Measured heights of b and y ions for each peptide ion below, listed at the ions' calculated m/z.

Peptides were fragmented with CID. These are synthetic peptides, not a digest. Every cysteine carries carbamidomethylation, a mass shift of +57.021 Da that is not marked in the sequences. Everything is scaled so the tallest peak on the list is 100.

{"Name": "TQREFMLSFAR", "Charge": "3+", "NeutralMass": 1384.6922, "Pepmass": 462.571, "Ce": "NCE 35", "productMz": [1000.492, 993.482, 906.450, 871.449, 793.366, 724.381, 662.326, 642.830, 606.298, 593.341, 578.800, 570.779, 515.257, 497.245, 480.257, 453.729, 436.228, 397.187, 393.224, 386.215, 362.694, 331.666, 297.174, 258.132, 246.156, 240.632, 230.114, 197.116, 193.611, 175.119], "RelativeIntensity": [1, 1, 3, 1, 21, 6, 10, 2, 1, 48, 16, 3, 3, 13, 100, 28, 7, 31, 32, 4, 5, 8, 16, 1, 8, 5, 2, 1, 1, 2], "label": ["y8", "b8", "b7", "y7", "b6", "y6", "b5", "y10^2+", "b10^2+", "y5", "y9^2+", "b9^2+", "b4", "b8^2+", "y4", "b7^2+", "y7^2+", "b6^2+", "y3", "b3", "y6^2+", "b5^2+", "y5^2+", "b4^2+", "y2", "y4^2+", "b2", "y3^2+", "b3^2+", "y1"]}

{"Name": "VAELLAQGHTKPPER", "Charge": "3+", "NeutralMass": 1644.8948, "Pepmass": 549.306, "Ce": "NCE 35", "productMz": [1148.642, 1120.586, 1049.549, 1020.547, 921.490, 919.500, 864.469, 782.441, 773.920, 738.402, 736.399, 727.410, 725.419, 673.881, 626.362, 623.351, 617.339, 597.361, 574.825, 560.797, 526.324, 525.278, 510.777, 498.267, 461.249, 460.253, 432.738, 413.239, 401.214, 364.208, 313.685, 304.162, 300.155, 249.637, 201.111, 175.119, 171.113], "RelativeIntensity": [1, 1, 1, 1, 1, 1, 1, 1, 29, 100, 5, 3, 3, 27, 2, 3, 66, 3, 3, 35, 12, 13, 3, 23, 8, 1, 2, 9, 1, 2, 1, 1, 10, 1, 2, 1, 7], "label": ["b11", "y10", "y9", "b10", "y8", "b9", "y7", "b8", "y14^2+", "y13^2+", "b14^2+", "y6", "b7", "y12^2+", "y5", "b12^2+", "y11^2+", "b6", "b11^2+", "y10^2+", "b5", "y9^2+", "b10^2+", "y4", "y8^2+", "b9^2+", "y7^2+", "b4", "y3", "y6^2+", "y5^2+", "y2", "b3", "y4^2+", "y3^2+", "y1", "b2"]}

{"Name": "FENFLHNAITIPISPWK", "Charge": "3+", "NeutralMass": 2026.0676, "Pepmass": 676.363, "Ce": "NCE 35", "productMz": [1300.668, 1239.710, 1187.584, 1125.667, 1086.537, 1054.630, 973.453, 941.545, 940.507, 902.416, 875.986, 847.949, 840.498, 799.422, 788.373, 755.906, 745.430, 727.414, 699.364, 688.888, 651.314, 650.838, 630.361, 620.358, 594.296, 543.772, 527.818, 517.277, 487.230, 471.276, 451.711, 430.245, 420.753, 394.690, 391.161, 364.211, 333.192, 315.684, 277.118], "RelativeIntensity": [5, 1, 6, 1, 4, 1, 3, 13, 1, 1, 3, 1, 5, 1, 1, 1, 1, 100, 1, 1, 38, 38, 2, 1, 23, 11, 1, 3, 2, 1, 1, 2, 3, 1, 1, 14, 1, 1, 1], "label": ["b11", "y11", "b10", "y10", "b9", "y9", "b8", "y8", "y16^2+", "b7", "y15^2+", "b15^2+", "y7", "b14^2+", "b6", "b13^2+", "y13^2+", "y6", "b12^2+", "y12^2+", "b5", "b11^2+", "y5", "y11^2+", "b10^2+", "b9^2+", "y9^2+", "y4", "b8^2+", "y8^2+", "b7^2+", "y3", "y7^2+", "b6^2+", "b3", "y6^2+", "y2", "y5^2+", "b2"]}

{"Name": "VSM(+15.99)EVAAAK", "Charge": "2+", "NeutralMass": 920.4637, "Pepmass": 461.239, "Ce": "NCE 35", "productMz": [822.403, 775.365, 735.371, 704.328, 633.291, 588.335, 562.254, 463.186, 411.705, 368.189, 360.224, 334.143, 294.671, 289.187, 230.150, 218.150, 187.108, 147.113], "RelativeIntensity": [47, 13, 83, 7, 9, 52, 8, 1, 100, 79, 27, 4, 1, 18, 1, 11, 24, 6], "label": ["y8", "b8", "y7", "b7", "b6", "y6", "b5", "b4", "y8^2+", "y7^2+", "y4", "b3", "y6^2+", "y3", "y5^2+", "y2", "b2", "y1"]}

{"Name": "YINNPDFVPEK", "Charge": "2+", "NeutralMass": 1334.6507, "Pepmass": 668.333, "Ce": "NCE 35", "productMz": [1189.552, 1172.595, 1060.510, 1059.510, 963.457, 945.468, 864.389, 831.425, 734.372, 717.320, 619.345, 602.293, 586.801, 530.259, 505.241, 473.237, 472.277, 416.216, 391.198, 373.208, 310.176, 277.155, 276.155], "RelativeIntensity": [5, 1, 22, 54, 59, 20, 7, 66, 3, 5, 6, 1, 3, 12, 26, 2, 15, 1, 7, 100, 1, 13, 2], "label": ["b10", "y10", "b9", "y9", "b8", "y8", "b7", "y7", "y6", "b6", "y5", "b5", "y10^2+", "y9^2+", "b4", "y8^2+", "y4", "y7^2+", "b3", "y3", "y5^2+", "b2", "y2"]}

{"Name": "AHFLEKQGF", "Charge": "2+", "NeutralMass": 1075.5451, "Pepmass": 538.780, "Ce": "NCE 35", "productMz": [1005.515, 911.473, 868.456, 854.452, 726.393, 721.388, 608.304, 598.298, 503.261, 479.261, 469.256, 456.240, 434.732, 427.730, 363.700, 361.198, 356.172, 351.166, 240.134, 235.132, 223.108, 209.103, 166.086], "RelativeIntensity": [1, 4, 100, 5, 13, 46, 20, 16, 29, 16, 12, 17, 1, 7, 2, 1, 46, 5, 2, 1, 5, 61, 5], "label": ["y8", "b8", "y7", "b7", "b6", "y6", "y5", "b5", "y8^2+", "y4", "b4", "b8^2+", "y7^2+", "b7^2+", "b6^2+", "y6^2+", "b3", "y3", "y4^2+", "b4^2+", "y2", "b2", "y1"]}

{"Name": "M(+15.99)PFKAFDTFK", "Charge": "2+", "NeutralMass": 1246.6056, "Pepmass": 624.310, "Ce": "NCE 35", "productMz": [1101.507, 1100.578, 1003.525, 954.439, 856.456, 853.391, 738.364, 728.361, 657.324, 551.257, 550.792, 520.259, 510.256, 502.266, 428.732, 427.199, 395.229, 392.164, 329.166, 296.152, 294.181, 245.095], "RelativeIntensity": [21, 14, 31, 9, 63, 81, 6, 100, 30, 18, 15, 11, 14, 38, 2, 2, 98, 16, 2, 1, 11, 11], "label": ["b9", "y9", "y8", "b8", "y7", "b7", "b6", "y6", "y5", "b9^2+", "y9^2+", "b4", "y4", "y8^2+", "y7^2+", "b7^2+", "y3", "b3", "y5^2+", "b5^2+", "y2", "b2"]}

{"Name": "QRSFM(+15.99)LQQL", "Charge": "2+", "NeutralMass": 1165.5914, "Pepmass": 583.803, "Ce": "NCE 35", "productMz": [1038.540, 1035.504, 907.445, 882.439, 795.407, 779.387, 666.303, 648.339, 519.267, 518.256, 501.303, 454.226, 390.197, 388.219, 372.199, 333.655, 285.167, 260.160, 260.137], "RelativeIntensity": [1, 1, 62, 10, 1, 23, 19, 4, 42, 100, 21, 24, 4, 7, 3, 1, 9, 23, 23], "label": ["y8", "b8", "b7", "y7", "y6", "b6", "b5", "y5", "b4", "b8^2+", "y4", "b7^2+", "b6^2+", "y3", "b3", "b5^2+", "b2", "y2", "b4^2+"]}

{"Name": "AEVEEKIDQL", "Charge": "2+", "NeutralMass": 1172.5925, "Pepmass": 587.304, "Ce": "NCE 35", "productMz": [1102.563, 1042.505, 973.520, 914.447, 874.452, 799.420, 745.409, 686.336, 616.366, 558.241, 551.785, 521.756, 488.271, 487.264, 457.727, 429.198, 400.213, 375.187, 373.208, 343.671, 300.155, 260.160, 201.087], "RelativeIntensity": [1, 31, 84, 50, 78, 46, 58, 18, 29, 33, 5, 100, 10, 85, 11, 26, 1, 18, 1, 1, 29, 13, 46], "label": ["y9", "b9", "y8", "b8", "y7", "b7", "y6", "b6", "y5", "b5", "y9^2+", "b9^2+", "y4", "y8^2+", "b8^2+", "b4", "b7^2+", "y3", "y6^2+", "b6^2+", "b3", "y2", "b2"]}

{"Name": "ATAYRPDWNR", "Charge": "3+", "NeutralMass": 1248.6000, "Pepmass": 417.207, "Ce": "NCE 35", "productMz": [1077.522, 1075.496, 961.453, 843.422, 775.373, 687.321, 660.346, 590.268, 589.789, 563.294, 539.265, 503.746, 481.230, 475.241, 422.215, 407.193, 388.190, 344.164, 330.677, 289.162, 282.150, 244.129, 238.124, 175.119, 173.092, 145.085], "RelativeIntensity": [1, 1, 1, 1, 1, 1, 1, 19, 19, 1, 100, 55, 1, 4, 3, 1, 1, 2, 1, 1, 1, 1, 1, 2, 20, 7], "label": ["y8", "b9", "b8", "y6", "b7", "y5", "b6", "y4", "y9^2+", "b5", "y8^2+", "y7^2+", "b8^2+", "y3", "y6^2+", "b4", "b7^2+", "y5^2+", "b6^2+", "y2", "b5^2+", "b3", "y3^2+", "y1", "b2", "y2^2+"]}